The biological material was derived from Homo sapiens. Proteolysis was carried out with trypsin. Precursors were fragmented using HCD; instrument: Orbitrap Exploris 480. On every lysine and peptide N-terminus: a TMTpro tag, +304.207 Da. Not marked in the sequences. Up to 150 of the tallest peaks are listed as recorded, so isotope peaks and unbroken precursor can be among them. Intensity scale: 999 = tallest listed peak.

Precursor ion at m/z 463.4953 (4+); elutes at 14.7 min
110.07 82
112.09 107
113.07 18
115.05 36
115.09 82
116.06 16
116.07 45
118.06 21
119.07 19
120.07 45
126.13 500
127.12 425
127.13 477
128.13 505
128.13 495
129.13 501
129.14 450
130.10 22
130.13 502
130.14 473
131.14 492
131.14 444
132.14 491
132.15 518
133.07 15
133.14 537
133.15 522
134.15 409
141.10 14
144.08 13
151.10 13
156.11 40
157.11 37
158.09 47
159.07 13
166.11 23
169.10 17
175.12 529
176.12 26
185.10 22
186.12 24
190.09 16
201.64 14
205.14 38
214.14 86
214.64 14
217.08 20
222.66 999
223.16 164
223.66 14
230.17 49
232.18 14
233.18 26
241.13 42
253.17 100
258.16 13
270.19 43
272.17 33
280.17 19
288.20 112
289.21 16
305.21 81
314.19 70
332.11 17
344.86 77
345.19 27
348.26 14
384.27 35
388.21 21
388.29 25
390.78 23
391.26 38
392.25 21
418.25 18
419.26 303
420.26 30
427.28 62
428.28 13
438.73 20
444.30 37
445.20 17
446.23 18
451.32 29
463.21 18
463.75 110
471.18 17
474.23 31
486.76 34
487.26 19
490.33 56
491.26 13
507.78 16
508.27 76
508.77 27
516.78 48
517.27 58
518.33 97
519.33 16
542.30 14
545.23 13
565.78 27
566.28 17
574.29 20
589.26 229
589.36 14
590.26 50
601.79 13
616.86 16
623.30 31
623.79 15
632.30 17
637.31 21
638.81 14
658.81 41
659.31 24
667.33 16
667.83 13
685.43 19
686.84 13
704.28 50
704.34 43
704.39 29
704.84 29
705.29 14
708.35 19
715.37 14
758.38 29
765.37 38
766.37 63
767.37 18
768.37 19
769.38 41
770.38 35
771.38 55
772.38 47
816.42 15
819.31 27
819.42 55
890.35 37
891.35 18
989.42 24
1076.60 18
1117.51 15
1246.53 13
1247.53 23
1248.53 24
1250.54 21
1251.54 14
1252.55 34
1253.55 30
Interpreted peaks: 175.12 y1 +R; 166.11 y2^2+ +R; 444.30 y3 +L; 222.66 y3^2+; 280.17 y4^2+ +D; 388.21 y6^2+ +SE; 516.78 y8^2+ +TR; 344.86 y8^3+; 574.29 y9^2+ +D; 667.33 y11^2+ +AD; 419.26 b1 +N; 518.33 b2 +V; 589.36 b3 +A; 704.39 b4 +D; 819.42 b5 +D; 704.34 b10^2+; 157.11 y1-18; 158.09 y1-17; 314.19 y2-17; 427.28 y3-17; 214.14 y3-17^2+; 542.30 y4-17; 758.38 y6-17; 507.78 y8-18^2+; 508.27 y8-17^2+; 565.78 y9-17^2+; 623.30 y10-17^2+; 658.81 y11-17^2+; 708.35 y12-17^2+; 391.26 a1; 490.33 a2; 217.08 int. DT; 258.16 int. TR; 270.19 int. LR; 332.11 int. DDT; 345.19 int. TRS; 474.23 int. TRSE; 112.09 imm(R-17); 305.21 cleaved tag; 126.13 reporter ion; 127.12 reporter ion; 127.13 reporter ion; 128.13 reporter ion; 128.13 reporter ion; 129.13 reporter ion; 129.14 reporter ion; 130.13 reporter ion; 130.14 reporter ion; 131.14 reporter ion; 131.14 reporter ion; 132.14 reporter ion; 132.15 reporter ion; 133.14 reporter ion; 133.15 reporter ion; 134.15 reporter ion; 176.12 y1 isotope; 214.64 y3-17^2+ isotope; 223.16 y3^2+ isotope; 223.66 y3^2+ 2nd isotope; 420.26 b1 isotope; 428.28 y3-17 isotope; 508.77 y8-17^2+ isotope; 519.33 b2 isotope; 566.28 y9-17^2+ isotope; 623.79 y10-17^2+ isotope; 659.31 y11-17^2+ isotope; 667.83 y11^2+ isotope; 704.84 b10^2+ isotope
Top hit: NVADDTRSEDLRR [high, 99%]
Mods: only the fixed ones
Error: -2.5 ppm
Matched intensity: 81%
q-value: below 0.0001
Source protein: Serine/arginine-rich splicing factor 10 (SRSF10, O75494)
Species: Homo sapiens
Residues whose order the peaks leave open: T6-R7, S8-E9